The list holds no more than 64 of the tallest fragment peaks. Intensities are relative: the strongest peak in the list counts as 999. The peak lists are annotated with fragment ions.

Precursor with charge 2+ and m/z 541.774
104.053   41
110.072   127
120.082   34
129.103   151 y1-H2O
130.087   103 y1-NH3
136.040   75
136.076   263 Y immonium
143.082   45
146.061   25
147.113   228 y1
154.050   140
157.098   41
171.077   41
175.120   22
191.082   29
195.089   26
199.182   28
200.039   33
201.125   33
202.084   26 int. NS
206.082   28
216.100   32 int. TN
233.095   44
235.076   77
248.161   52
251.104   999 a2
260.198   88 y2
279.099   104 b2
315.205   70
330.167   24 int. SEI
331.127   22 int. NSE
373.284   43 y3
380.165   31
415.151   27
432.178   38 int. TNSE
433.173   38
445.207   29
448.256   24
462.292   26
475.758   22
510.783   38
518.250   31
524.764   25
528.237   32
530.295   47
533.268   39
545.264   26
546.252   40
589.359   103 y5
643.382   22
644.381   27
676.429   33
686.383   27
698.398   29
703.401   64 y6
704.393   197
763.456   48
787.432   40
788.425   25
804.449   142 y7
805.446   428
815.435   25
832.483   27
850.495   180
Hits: {"DYTNSEIIK": "firm"}
PTMs: none; Formula: C47H75N11O18; Monoisotopic mass: 1081.5292 Da; Intensity explained: 48%; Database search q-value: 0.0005; Observed mass: 1081.533 Da; Termini: one end was not made by the enzyme

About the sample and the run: Sampled organism(s): Saccharomyces cerevisiae. Experimental condition: material: mitochondria; method: Orbitrap Exploris 480, DDA positive mode. Enzymatic digestion was performed using trypsin.